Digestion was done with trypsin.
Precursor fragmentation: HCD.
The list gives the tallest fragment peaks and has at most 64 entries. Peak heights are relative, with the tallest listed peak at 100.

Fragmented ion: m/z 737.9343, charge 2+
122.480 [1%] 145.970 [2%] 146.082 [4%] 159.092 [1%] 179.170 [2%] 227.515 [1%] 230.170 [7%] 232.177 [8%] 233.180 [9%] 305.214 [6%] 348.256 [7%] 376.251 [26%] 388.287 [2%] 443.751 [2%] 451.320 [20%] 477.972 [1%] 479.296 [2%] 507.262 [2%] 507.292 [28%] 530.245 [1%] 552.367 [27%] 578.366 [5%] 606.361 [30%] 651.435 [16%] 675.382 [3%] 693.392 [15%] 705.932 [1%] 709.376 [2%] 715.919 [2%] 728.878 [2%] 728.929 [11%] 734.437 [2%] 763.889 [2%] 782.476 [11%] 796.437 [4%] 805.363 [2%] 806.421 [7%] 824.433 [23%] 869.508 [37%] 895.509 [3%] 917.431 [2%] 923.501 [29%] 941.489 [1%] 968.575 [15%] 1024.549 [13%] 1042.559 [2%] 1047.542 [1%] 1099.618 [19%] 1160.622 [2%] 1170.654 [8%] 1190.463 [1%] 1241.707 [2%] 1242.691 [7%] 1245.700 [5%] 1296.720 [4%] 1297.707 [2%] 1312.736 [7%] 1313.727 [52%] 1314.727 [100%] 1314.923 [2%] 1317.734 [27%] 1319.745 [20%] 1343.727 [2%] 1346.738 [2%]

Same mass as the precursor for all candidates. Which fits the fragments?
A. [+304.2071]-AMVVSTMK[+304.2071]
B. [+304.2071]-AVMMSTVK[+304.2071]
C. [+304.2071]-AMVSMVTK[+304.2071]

[+304.2071]-AMVSMVTK[+304.2071], choice C. Matched b and y ions per candidate: 8 for A, 8 for B and 14 for C.

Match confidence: secure
Peak assignments: whole tag (305.214), a(1) (348.256), b(1) (376.251), y(1) (451.320), a(2) (479.296), b(2) (507.292), y(2) (552.367), a(3) (578.366), b(3) (606.361), y(3) (651.435), b(4)-H2O (675.382), b(4) (693.392), precursor-H2O^2+ (728.929), y(4) (782.476), a(5) (796.437), b(5)-H2O (806.421), b(5) (824.433), y(5) (869.508), a(6) (895.509), b(6) (923.501), y(6) (968.575), b(7) (1024.549), y(7) (1099.618)